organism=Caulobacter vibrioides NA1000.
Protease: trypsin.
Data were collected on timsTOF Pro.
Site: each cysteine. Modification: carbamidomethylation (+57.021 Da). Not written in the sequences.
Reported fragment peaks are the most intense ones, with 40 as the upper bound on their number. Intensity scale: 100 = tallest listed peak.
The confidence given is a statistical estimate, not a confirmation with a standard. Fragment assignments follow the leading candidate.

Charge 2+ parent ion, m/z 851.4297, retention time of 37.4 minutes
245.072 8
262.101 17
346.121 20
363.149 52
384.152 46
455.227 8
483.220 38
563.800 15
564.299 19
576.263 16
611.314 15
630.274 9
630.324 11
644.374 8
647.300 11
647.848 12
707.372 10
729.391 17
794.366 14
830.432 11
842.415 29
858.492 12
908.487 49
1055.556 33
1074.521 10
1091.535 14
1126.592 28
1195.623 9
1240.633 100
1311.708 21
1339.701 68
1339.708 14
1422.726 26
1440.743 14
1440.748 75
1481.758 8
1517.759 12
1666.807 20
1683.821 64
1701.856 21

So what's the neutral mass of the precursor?
It comes to 1700.845 Da, via (m/z − 1.00728) × 2.

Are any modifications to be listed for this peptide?
No, there is none to report.

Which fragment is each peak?
y2	262.10
y3	363.15
y5	576.26
y6	647.30
y7	794.37
y10	1091.54
y13	1481.76
b3	384.15
b4	483.22
b5	611.31
b8	908.49
b9	1055.56
b10	1126.59
b10^2	563.80
b11	1240.63
b12	1339.70
b13	1440.75
y2-NH3	245.07
y3-NH3	346.12
y6-NH3	630.27
y10-NH3	1074.52
b13-H2O	1422.73
a4	455.23
a12	1311.71
prec-H2O^2	842.42
internal PTVFAN	630.32
b10^2 13C	564.30

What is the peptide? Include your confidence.
GYYVKPTVFANVTNE
Confidence in the match: 0.99

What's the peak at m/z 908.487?
m/z: 908.487 | Ion: b8 | Description: the first 8 residues (GYYVKPTV), charge 1+

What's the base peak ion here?
Ion: b11. m/z: 1240.633. Corresponds to the first 11 residues (GYYVKPTVFAN), charge 1+.

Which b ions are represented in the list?
b3, b4, b5, b8, b9, b10, b11, b12 and b13.